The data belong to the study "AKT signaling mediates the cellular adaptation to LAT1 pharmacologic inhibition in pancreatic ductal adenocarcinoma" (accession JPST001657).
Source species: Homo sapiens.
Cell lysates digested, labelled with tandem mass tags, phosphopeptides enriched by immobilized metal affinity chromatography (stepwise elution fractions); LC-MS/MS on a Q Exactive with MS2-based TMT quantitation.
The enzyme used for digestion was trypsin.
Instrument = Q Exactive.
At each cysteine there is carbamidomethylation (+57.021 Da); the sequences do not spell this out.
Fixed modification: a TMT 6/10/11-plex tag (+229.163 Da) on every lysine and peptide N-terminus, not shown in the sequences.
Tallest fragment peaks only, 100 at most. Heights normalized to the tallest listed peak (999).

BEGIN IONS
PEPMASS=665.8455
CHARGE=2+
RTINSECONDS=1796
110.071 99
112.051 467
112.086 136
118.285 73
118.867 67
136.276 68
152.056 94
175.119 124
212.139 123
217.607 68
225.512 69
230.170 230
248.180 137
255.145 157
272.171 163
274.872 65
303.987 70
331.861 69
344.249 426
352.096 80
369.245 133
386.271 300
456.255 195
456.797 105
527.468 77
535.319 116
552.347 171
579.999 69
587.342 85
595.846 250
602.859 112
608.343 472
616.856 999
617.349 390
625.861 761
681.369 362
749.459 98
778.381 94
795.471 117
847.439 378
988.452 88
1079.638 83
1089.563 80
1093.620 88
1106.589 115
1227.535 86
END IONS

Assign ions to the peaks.
y_1 = 175.119; y_2 = 272.171; y_4 = 456.255; y_6 = 681.369; b_1 = 386.271; y_2-17 = 255.145; y_8-98 = 847.439; b_3-98 = 552.347; p-98^2 = 616.856; immonium R-17 = 112.086; whole tag = 230.170

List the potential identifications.
RPS[Phospho]PQPSPR
Reliability: 98%